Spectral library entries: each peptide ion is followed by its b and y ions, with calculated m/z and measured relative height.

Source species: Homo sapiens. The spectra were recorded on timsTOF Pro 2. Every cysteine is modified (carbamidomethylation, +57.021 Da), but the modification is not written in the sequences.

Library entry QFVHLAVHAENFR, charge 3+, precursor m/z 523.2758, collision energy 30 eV
276.134 24 b2
322.187 22 y2
375.203 27 b3
387.188 43 y6^2+
436.230 40 y3
436.722 25 y7^2+
466.759 24 b8^2+
472.241 28 y8^2+
512.262 47 b4
528.783 49 y9^2+
565.273 66 y4
597.312 82 y10^2+
636.310 100 y5
646.847 36 y11^2+
696.383 15 b6
720.381 18 y12^2+
773.369 19 y6
795.451 11 b7
872.437 13 y7
943.474 17 y8
1056.558 5 y9

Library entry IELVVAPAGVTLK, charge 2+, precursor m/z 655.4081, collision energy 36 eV
243.134 26 b2
356.218 76 b3
361.245 36 y3
455.286 34 b4
460.313 19 y4
517.334 13 y5
554.355 40 b5
588.372 20 y6
685.424 97 y7
756.461 100 y8
855.530 30 y9
954.598 21 y10
1067.682 10 y11

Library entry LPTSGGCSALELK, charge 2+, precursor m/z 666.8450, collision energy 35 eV
260.197 100 y2
312.192 43 b3
389.239 9 y3
399.224 52 b4
502.324 21 y4
513.267 11 b6
573.361 9 y5
660.393 25 y6
673.297 39 b7
760.329 9 b8
820.423 42 y7
831.367 73 b9
934.466 10 y9
944.451 10 b10
1021.498 18 y10
1122.546 9 y11

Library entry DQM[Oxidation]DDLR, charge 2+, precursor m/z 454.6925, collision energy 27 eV
244.093 12 b2
288.203 83 y2
391.128 10 b3
403.230 32 y3
518.257 100 y4
665.292 61 y5
793.351 21 y6

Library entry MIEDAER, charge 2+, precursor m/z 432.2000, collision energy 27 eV
245.132 6 b2
304.162 6 y2
374.174 2 b3
375.199 27 y3
489.201 1 b4
490.226 21 y4
560.238 5 b5
619.268 100 y5
689.281 3 b6
732.352 27 y6

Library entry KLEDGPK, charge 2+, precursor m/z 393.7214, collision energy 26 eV
242.186 14 b2
244.166 15 y2
301.187 34 y3
371.229 2 b3
416.214 14 y4
486.256 19 b4
543.277 28 b5
545.257 53 y5
640.330 14 b6
658.341 100 y6

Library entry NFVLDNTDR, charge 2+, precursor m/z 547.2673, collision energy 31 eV
262.119 54 b2
290.146 22 y2
361.187 61 b3
391.194 4 y3
505.237 72 y4
620.263 70 y5
733.348 100 y6
832.416 80 y7

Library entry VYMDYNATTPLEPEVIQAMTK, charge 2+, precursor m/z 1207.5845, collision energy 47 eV
248.160 100 y2
263.139 28 b2
379.201 25 y3
450.238 70 y4
509.206 44 b4
578.297 79 y5
672.270 24 b5
691.381 36 y6
786.313 34 b6
790.449 10 y7
857.350 73 b7
919.492 21 y8
958.398 10 b8
1016.544 21 y9
1059.445 20 b9
1145.587 10 y10
1355.724 49 y12
1398.625 24 b12
1456.772 26 y13
1557.819 35 y14

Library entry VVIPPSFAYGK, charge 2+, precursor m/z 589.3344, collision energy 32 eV
312.228 20 b3
367.198 75 y3
409.281 42 b4
438.235 33 y4
585.303 49 y5
672.335 51 y6
769.388 60 y7
866.441 100 y8
979.525 20 y9

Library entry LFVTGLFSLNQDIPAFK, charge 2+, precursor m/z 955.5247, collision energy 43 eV
261.160 13 b2
294.181 28 y2
360.228 27 b3
365.218 11 y3
461.276 17 b4
462.271 100 y4
518.297 63 b5
575.355 11 y5
631.381 49 b6
690.382 13 y6
778.450 27 b7
818.441 11 y7
865.482 24 b8
932.484 31 y8
978.566 6 b9
1045.568 19 y9
1092.609 6 b10
1132.600 29 y10
1279.668 6 y11